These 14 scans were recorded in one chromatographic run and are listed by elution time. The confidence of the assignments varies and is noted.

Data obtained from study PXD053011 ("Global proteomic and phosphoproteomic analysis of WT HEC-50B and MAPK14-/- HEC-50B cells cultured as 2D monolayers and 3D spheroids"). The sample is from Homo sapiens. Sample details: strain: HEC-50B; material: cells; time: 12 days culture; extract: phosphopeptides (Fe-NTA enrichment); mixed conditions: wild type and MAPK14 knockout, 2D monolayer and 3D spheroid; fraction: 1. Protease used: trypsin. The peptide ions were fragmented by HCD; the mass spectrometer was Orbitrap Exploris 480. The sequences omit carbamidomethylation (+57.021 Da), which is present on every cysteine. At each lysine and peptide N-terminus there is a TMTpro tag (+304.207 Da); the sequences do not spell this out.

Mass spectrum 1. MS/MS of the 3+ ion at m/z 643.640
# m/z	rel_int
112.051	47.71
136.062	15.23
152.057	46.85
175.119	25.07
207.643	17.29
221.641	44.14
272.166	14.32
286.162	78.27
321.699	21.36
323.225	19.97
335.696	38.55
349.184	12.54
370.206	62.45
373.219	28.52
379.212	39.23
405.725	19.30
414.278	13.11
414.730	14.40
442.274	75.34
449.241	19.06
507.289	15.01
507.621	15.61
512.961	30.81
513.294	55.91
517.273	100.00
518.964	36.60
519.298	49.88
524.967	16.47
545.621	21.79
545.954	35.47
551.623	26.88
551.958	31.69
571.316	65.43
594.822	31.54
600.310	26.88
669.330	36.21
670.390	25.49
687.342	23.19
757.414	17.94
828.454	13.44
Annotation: 175.119: y1; 221.641: b1++; 286.162: b2++; 335.696: b3++; 349.184: y3; 370.206: b4-H2O++; 379.212: b4++; 405.725: b5-H2O++; 414.278: a1; 414.730: b5++; 442.274: b1; 449.241: b6-H2O++; 517.273: y5; 571.316: b2; 600.310: y6-H3PO4; 670.390: b3; 687.342: y7-H3PO4; 757.414: b4; 828.454: b5
Peptide call: HEVSASTQST(+79.97)PASSR
Match confidence: good
Alternatives: HEVSASTQS(+79.97)TPASSR (speculative); HEVSAS(+79.97)TQSTPASSR (speculative)
The doubt is over which residue is modified.
Theoretical neutral mass: 1927.8961 Da

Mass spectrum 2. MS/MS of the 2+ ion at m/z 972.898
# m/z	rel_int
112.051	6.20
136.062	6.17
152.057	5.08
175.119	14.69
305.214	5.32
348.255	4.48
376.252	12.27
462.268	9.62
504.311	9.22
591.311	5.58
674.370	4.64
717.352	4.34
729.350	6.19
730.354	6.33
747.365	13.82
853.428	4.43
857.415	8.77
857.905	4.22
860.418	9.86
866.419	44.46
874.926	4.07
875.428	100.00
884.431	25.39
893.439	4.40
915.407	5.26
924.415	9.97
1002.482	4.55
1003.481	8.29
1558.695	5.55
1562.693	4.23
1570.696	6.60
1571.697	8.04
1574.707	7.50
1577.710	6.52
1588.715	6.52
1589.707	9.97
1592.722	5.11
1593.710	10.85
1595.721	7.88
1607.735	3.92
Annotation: 175.119: y1; 305.214: intact tag; 348.255: a1; 376.252: b1; 462.268: y4; 504.311: b2; 591.311: y5; 747.365: y7-H3PO4; 1002.482: b7-H3PO4
Peptide call: AQGQES(+79.97)DSS(+79.97)ETSVR
Match confidence: tentative
Alternatives: AQGQES(+79.97)DS(+79.97)SETSVR (speculative)
The doubt is over which residue is modified.

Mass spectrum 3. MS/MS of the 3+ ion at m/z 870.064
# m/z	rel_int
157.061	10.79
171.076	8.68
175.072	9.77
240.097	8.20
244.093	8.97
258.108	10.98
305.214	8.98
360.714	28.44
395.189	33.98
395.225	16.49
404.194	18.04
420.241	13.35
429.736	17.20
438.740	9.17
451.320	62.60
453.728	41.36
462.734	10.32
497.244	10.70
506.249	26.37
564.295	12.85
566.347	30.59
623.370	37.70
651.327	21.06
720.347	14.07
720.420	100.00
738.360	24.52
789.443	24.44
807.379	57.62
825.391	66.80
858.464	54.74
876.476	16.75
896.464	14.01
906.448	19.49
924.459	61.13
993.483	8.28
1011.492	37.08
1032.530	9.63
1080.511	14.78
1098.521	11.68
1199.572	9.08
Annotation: 157.061: int(SS-H2O); 175.072: int(SS); 305.214: intact tag; 360.714: y4++; 395.225: y5-H3PO4++; 420.241: b1; 438.740: y6-H3PO4++; 451.320: y1; 564.295: b3; 566.347: y2; 623.370: y3; 651.327: b4; 720.347: b5-H2O; 720.420: y4; 738.360: b5; 789.443: y5-H3PO4; 807.379: b6-H2O; 825.391: b6; 876.476: y6-H3PO4; 896.464: a7; 906.448: b7-H2O; 924.459: b7; 993.483: b8-H2O; 1011.492: b8; 1080.511: b9-H2O; 1098.521: b9; 1199.572: b10
Peptide call: DSGSSSVSSTSSSSSSS(+79.97)PGDK
Match confidence: firm
Theoretical neutral mass: 2607.1682 Da; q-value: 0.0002

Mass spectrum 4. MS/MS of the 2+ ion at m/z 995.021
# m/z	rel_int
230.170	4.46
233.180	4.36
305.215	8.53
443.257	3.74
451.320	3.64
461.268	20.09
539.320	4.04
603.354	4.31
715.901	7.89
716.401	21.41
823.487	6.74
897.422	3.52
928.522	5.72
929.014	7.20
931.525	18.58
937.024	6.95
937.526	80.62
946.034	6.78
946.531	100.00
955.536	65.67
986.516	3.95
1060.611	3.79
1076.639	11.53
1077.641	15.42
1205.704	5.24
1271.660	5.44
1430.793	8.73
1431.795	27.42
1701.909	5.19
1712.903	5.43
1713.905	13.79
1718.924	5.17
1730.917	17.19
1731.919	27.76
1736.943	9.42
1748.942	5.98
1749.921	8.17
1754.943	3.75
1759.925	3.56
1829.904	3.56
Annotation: 305.215: intact tag; 451.320: y1; 461.268: b2-H3PO4; 715.901: y10++; 823.487: y5; 946.034: prec-H3PO4++; 1076.639: y7; 1077.641: y7 M+1; 1430.793: y10
Peptide call: SS(+79.97)PEQPRPSTSK
Match confidence: fair
Alternatives: S(+79.97)SPEQPRPSTSK (speculative)
The doubt is over which residue is modified.

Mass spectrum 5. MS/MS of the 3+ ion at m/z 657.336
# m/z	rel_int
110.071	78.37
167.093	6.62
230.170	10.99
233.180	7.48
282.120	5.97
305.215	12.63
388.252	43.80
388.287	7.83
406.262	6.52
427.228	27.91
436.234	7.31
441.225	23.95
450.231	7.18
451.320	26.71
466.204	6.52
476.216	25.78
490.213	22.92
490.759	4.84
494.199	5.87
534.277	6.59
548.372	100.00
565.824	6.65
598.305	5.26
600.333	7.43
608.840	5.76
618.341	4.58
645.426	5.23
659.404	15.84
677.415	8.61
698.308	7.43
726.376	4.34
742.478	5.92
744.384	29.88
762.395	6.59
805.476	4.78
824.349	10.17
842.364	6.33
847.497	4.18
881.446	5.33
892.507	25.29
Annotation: 110.071: Imm-H; 282.120: int(SGH); 305.215: intact tag; 441.225: b6-H3PO4++; 451.320: y1; 490.213: b6++; 490.759: b7-H3PO4++; 494.199: int(PDSGH); 534.277: b8-H3PO4++; 548.372: y2; 598.305: b9-H3PO4++; 600.333: b3-H3PO4; 659.404: y3-H2O; 677.415: y3; 698.308: b3; 744.384: b5-H3PO4; 805.476: y4; 824.349: b5-H2O; 842.364: b5; 881.446: b6-H3PO4; 892.507: y5
Peptide call: T(+79.97)PDSGHVSQEPK
Match confidence: good
Alternatives: TPDS(+79.97)GHVSQEPK (speculative)
The doubt is over which residue is modified.
Theoretical neutral mass: 1968.9803 Da; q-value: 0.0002

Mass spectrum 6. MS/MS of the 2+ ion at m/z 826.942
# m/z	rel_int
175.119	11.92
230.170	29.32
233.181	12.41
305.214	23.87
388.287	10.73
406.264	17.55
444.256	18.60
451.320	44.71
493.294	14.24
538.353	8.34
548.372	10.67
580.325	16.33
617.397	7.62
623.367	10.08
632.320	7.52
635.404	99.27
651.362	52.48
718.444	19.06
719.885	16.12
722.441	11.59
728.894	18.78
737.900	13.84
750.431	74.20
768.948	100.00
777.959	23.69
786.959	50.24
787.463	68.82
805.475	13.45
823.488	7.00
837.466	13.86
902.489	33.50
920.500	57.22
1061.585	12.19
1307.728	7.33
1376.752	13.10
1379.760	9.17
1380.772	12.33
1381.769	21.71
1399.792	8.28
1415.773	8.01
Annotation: 305.214: intact tag; 406.264: b1; 451.320: y1; 493.294: b2; 538.353: y2; 580.325: b3; 617.397: y3-H2O; 623.367: a4; 635.404: y3; 651.362: b4; 718.444: y4-H3PO4; 722.441: a5; 750.431: b5; 777.959: prec-H3PO4++; 805.475: y5-H3PO4; 837.466: b6; 920.500: b7-H3PO4
Peptide call: TSSAVST(+79.97)PSK
Match confidence: firm
Theoretical neutral mass: 1651.8679 Da; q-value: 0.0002

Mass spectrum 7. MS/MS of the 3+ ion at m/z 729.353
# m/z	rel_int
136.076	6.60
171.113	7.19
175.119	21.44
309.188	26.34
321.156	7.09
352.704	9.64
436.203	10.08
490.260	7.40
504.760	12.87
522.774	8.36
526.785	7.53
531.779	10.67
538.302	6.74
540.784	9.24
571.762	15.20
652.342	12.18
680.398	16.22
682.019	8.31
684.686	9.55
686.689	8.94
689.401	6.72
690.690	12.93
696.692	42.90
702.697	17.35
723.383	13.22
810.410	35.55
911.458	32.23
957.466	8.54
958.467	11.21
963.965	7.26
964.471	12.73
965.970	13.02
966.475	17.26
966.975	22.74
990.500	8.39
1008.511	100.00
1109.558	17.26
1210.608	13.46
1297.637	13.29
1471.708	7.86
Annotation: 136.076: Imm-Y; 175.119: y1; 309.188: b3-H3PO4++; 321.156: y2-NH3; 352.704: b4-H3PO4++; 436.203: b5-H2O++; 490.260: b7-H3PO4++; 504.760: y9++; 538.302: y4; 540.784: b8-H3PO4++; 652.342: y5; 696.692: prec-H3PO4+++; 723.383: y6; 810.410: y7; 911.458: y8; 990.500: y9-H2O; 1008.511: y9; 1109.558: y10; 1210.608: y11; 1297.637: y12; 1471.708: y14
Peptide call: RSS(+79.97)SSSTTPTSANSLYR
Match confidence: fair
Alternatives: RS(+79.97)SSSSTTPTSANSLYR (speculative)
The doubt is over which residue is modified.

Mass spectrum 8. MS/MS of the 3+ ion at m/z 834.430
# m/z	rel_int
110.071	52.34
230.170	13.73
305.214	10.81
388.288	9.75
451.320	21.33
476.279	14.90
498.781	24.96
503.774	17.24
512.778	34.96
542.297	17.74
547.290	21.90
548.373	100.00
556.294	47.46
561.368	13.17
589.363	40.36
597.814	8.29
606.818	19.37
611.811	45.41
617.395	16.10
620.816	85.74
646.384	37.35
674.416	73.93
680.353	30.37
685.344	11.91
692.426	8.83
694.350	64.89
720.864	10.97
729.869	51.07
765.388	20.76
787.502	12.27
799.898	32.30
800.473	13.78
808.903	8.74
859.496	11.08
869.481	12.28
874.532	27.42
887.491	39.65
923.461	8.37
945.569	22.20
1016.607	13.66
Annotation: 110.071: Imm-H; 305.214: intact tag; 451.320: y1; 476.279: b2; 503.774: b8-H2O++; 512.778: b8++; 547.290: b9-H2O++; 548.373: y2; 556.294: b9++; 561.368: a3; 589.363: b3; 611.811: b10-H2O++; 617.395: y3-H3PO4; 620.816: b10++; 646.384: b4; 674.416: y4-H3PO4; 685.344: b11-H2O++; 694.350: b11++; 720.864: b12-H2O++; 729.869: b12++; 765.388: b13++; 787.502: y5-H3PO4; 799.898: b14-H2O++; 808.903: b14++; 859.496: a7; 869.481: b7-H2O; 874.532: y6-H3PO4; 887.491: b7; 945.569: y7-H3PO4; 1016.607: y8-H3PO4
Peptide call: NGIGPGSHSEFAASIGS(+79.97)PK
Match confidence: firm
Theoretical neutral mass: 2500.2608 Da; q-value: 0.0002

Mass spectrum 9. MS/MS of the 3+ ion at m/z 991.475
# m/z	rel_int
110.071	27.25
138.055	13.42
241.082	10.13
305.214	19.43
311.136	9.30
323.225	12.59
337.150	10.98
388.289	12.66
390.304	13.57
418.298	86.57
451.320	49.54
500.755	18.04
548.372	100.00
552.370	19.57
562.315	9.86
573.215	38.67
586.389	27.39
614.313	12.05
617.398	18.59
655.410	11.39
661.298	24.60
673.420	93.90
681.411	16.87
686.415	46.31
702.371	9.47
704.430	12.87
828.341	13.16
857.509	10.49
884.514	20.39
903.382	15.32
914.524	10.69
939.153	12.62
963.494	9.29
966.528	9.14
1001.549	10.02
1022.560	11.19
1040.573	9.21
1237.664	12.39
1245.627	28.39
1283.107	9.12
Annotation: 305.214: intact tag; 390.304: a1; 418.298: b1; 451.320: y1; 500.755: y6++; 548.372: y2; 573.215: int(PSGSED); 586.389: b3; 617.398: y3-H3PO4; 655.410: b4-H2O; 673.420: b4; 704.430: y4-H3PO4; 857.509: b6; 914.524: b7; 1245.627: b10
Peptide call: LPASPSGSEDLSSVSSS(+79.97)PTSS(+79.97)PK
Match confidence: speculative
Alternatives: LPASPSGSEDLSSVSS(+79.97)SPTSS(+79.97)PK (speculative); LPASPSGSEDLSSVS(+79.97)SSPTSS(+79.97)PK (speculative); LPASPSGSEDLSS(+79.97)VSSSPTSS(+79.97)PK (speculative)
The doubt is over which residue is modified.

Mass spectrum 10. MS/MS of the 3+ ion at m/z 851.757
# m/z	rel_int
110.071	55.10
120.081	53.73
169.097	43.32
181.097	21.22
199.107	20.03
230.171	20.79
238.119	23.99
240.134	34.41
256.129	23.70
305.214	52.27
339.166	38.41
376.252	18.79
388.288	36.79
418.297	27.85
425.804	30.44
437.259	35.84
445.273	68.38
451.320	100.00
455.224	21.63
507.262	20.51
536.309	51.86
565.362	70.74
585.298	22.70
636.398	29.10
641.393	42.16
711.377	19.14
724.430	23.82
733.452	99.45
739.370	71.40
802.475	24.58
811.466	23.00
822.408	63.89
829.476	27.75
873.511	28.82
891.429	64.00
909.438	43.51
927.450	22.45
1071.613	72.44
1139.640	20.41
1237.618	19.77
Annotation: 120.081: Imm-F; 169.097: int(PA); 181.097: int(PT-H2O); 199.107: int(PT); 238.119: int(SPA-H2O); 240.134: int(PAA); 256.129: int(SPA); 305.214: intact tag; 376.252: b1; 437.259: y6-H3PO4++; 445.273: b2-H3PO4; 451.320: y1; 536.309: y8-H3PO4++; 565.362: y2; 585.298: y8++; 636.398: y3; 641.393: b4-H3PO4; 711.377: a4; 733.452: y4; 739.370: b4; 802.475: y5-H3PO4; 822.408: b5-H2O; 829.476: b6-H3PO4; 873.511: y6-H3PO4; 909.438: b6-H2O; 927.450: b6; 1071.613: y8-H3PO4; 1139.640: b10-H3PO4; 1237.618: b10
Peptide call: AS(+79.97)PVTSPAAAFPTAS(+79.97)PANK
Match confidence: firm
Theoretical neutral mass: 2552.2574 Da

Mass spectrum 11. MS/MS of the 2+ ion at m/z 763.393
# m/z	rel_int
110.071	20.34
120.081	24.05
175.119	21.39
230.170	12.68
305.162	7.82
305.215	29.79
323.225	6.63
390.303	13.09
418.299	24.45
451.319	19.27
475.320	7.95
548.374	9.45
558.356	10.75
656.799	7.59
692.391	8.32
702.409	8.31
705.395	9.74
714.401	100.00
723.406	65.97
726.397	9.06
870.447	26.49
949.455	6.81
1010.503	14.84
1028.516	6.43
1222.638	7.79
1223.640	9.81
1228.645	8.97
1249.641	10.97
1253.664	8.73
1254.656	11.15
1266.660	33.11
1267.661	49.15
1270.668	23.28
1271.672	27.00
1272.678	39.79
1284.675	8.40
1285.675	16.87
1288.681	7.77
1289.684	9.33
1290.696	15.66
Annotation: 120.081: Imm-F; 175.119: y1; 305.162: y2-NH3; 305.215: intact tag; 390.303: a1; 418.299: b1; 475.320: b2; 558.356: b3-H3PO4; 702.409: b5-H3PO4; 714.401: prec-H3PO4++; 726.397: y6; 870.447: y8; 1010.503: y10-H3PO4
Peptide call: IGT(+79.97)GSFGTVFR
Match confidence: firm
Theoretical neutral mass: 1524.7662 Da; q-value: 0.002

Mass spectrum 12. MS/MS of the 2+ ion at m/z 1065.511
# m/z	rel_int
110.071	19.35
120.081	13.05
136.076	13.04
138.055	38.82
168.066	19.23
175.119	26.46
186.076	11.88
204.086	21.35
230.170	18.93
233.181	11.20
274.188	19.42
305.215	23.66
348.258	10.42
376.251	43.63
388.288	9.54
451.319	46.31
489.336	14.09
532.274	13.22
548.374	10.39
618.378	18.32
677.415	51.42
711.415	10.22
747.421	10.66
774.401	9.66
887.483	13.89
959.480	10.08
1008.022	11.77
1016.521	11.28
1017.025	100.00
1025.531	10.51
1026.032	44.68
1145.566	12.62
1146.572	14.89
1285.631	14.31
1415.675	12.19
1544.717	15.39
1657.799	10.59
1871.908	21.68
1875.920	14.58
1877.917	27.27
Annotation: 175.119: y1; 274.188: y2; 305.215: intact tag; 348.258: a1; 376.251: b1; 489.336: b2; 532.274: y4; 618.378: b3; 747.421: b4; 774.401: y6; 887.483: b6-H3PO4; 1016.521: prec-H3PO4++; 1145.566: y9; 1146.572: y9 M+1; 1285.631: y11-H3PO4
Peptide call: AIEEGT(+79.97)LEEIEEEVR
Match confidence: firm
Theoretical neutral mass: 2129.0102 Da; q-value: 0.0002

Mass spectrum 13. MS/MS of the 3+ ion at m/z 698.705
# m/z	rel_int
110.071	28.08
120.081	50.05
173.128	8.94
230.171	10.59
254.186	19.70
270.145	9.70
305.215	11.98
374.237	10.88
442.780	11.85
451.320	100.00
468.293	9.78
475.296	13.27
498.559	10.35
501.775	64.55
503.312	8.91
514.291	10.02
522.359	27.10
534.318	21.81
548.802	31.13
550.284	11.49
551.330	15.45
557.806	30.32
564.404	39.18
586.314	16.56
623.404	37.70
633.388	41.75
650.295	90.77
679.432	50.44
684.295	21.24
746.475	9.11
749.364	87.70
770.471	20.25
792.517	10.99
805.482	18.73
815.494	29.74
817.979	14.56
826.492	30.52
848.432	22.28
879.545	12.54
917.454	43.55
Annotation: 305.215: intact tag; 451.320: y1; 564.404: y2; 650.295: b3; 679.432: y3; 749.364: b4; 792.517: y4; 848.432: b5; 879.545: y5; 917.454: b6-H3PO4
Peptide call: DDDVVS(+79.97)LSSLDLK
Match confidence: fair
Alternatives: DDDVVSLS(+79.97)SLDLK (speculative)
The doubt is over which residue is modified.

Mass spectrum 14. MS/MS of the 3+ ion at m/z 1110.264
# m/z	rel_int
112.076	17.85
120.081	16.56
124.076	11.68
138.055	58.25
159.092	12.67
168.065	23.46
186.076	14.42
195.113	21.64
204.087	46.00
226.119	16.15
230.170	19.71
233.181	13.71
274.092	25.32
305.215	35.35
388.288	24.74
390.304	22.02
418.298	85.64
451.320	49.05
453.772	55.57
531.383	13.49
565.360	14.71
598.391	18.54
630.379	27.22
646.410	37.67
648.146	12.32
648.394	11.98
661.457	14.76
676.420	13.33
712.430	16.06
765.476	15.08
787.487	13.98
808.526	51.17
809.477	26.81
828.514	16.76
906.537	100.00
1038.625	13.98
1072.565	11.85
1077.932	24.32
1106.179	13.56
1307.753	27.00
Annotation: 120.081: Imm-F; 159.092: Imm-W; 305.215: intact tag; 390.304: a1; 418.298: b1; 451.320: y1; 531.383: b2; 598.391: y2; 646.410: b3; 808.526: y4; 828.514: b5-H3PO4; 1038.625: y6; 1307.753: y9
Peptide call: LLDLS(+79.97)WTESCKPTATEPLFK
Match confidence: fair
Alternatives: LLDLSWT(+79.97)ESCKPTATEPLFK (speculative); LLDLSWTES(+79.97)CKPTATEPLFK (speculative)
The doubt is over which residue is modified.